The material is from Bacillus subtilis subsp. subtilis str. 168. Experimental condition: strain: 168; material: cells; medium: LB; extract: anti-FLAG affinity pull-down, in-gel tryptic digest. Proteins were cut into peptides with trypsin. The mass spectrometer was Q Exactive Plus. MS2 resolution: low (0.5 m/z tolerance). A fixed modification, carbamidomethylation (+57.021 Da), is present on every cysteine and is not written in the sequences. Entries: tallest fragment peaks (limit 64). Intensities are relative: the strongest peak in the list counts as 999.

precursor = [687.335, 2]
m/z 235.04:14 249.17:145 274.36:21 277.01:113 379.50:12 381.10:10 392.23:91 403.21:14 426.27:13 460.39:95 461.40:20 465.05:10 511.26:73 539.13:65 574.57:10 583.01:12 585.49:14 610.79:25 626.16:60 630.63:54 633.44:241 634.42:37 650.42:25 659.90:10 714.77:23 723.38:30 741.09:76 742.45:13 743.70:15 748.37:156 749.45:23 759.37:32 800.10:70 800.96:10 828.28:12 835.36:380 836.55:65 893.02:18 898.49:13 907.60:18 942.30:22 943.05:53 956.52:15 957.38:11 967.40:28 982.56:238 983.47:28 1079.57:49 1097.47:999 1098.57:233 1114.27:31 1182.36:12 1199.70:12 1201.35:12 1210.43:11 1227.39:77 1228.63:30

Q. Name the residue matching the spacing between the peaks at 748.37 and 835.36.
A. The gap amounts to 86.99; the matching residue is serine (S) at residue mass 87.03.

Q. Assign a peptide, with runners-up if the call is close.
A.
1) YIDFSDPEFIK: 99%

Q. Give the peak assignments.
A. 1097.47 (y9); 835.36 (y7); 633.44 (y5); 982.56 (y8); 1098.57 (y9 isotope); 748.37 (y6); 249.17 (a2); 277.01 (b2); 392.23 (b3); 1227.39 (b10); 741.09 (b6); 511.26 (a4); 836.55 (y7 isotope); 539.13 (b4); 626.16 (b5); 1079.57 (y9-H2O); 634.42 (y5 isotope); 1114.27 (b9); 723.38 (b6-H2O); 983.47 (y8 isotope); 967.40 (b8); 749.45 (y6 isotope)

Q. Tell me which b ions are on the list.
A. b2, b3, b4, b5, b6, b8, b9 and b10.

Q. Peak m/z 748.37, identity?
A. For m/z 748.37, the assignment is y6: the last 6 residues (DPEFIK), charge 1+.

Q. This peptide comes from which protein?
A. IrrE N-terminal-like domain-containing protein (Q84BM7), residues 117 to 127.